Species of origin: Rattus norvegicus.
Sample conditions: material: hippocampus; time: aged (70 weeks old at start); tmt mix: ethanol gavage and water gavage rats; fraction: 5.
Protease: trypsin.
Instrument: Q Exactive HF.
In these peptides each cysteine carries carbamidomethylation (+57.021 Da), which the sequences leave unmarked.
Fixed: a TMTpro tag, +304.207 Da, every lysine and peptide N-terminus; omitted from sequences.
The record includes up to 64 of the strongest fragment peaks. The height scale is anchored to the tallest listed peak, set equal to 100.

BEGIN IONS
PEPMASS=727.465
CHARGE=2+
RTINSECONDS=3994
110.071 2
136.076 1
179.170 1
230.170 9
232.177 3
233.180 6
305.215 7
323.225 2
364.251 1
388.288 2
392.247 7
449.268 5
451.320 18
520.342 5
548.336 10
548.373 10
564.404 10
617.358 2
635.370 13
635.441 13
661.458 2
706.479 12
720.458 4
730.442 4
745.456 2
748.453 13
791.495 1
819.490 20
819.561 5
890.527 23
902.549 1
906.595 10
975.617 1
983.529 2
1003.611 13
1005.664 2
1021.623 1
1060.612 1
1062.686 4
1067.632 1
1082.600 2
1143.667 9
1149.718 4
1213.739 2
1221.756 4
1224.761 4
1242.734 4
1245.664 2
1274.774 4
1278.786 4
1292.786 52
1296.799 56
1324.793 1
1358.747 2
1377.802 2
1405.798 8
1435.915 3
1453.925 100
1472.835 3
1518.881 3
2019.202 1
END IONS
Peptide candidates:
#1 SGVSLAALK (confidence 0.99)
Intensity explained: 58%
Cleavages seen: 8 of 8
Measured neutral mass: 1452.915 Da
Ion assignments:
y1+ 451.320
y2+ 564.404
y3+ 635.441
y4+ 706.479
y5+ 819.561
y6+ 906.595
y7+ 1005.664
y8+ 1062.686
b1+ 392.247
b2+ 449.268
b3+ 548.336
b4+ 635.370
b5+ 748.453
b6+ 819.490
b7+ 890.527
b8+ 1003.611
b4-H2O+ 617.358
b5-H2O+ 730.442
a1+ 364.251
a3+ 520.342
a5+ 720.458
a6+ 791.495
a8+ 975.617
parent+ 1453.925
tag ion 305.215
Likely also present: YKQDVYLLPK, 3+, precursor 727.11. Ions: y2+ 548.373, y3+ 661.458, b4+ 1143.667, b5+ 1242.734, b6+ 1405.798, b7+ 1518.881